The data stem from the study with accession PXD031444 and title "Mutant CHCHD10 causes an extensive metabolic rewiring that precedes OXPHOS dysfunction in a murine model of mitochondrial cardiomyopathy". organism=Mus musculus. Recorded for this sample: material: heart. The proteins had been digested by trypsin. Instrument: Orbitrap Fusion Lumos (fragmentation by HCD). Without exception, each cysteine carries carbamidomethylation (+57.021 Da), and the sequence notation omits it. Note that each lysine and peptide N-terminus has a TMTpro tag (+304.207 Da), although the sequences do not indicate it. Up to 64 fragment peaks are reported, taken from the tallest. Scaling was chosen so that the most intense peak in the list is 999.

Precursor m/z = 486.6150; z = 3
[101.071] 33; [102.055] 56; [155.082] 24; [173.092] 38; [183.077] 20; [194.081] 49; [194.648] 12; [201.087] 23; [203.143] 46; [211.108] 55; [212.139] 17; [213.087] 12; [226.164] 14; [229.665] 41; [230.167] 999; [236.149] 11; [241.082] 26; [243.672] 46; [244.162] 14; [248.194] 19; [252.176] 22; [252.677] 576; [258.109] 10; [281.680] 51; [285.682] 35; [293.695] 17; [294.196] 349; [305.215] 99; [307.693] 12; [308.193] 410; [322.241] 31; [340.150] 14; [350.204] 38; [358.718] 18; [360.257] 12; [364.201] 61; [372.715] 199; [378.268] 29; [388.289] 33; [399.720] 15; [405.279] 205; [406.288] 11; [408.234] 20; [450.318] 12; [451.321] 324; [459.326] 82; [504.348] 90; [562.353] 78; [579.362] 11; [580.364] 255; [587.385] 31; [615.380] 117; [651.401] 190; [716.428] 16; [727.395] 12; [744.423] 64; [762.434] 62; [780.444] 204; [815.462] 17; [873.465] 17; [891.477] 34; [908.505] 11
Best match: unassigned
Measured neutral mass: 1456.823 Da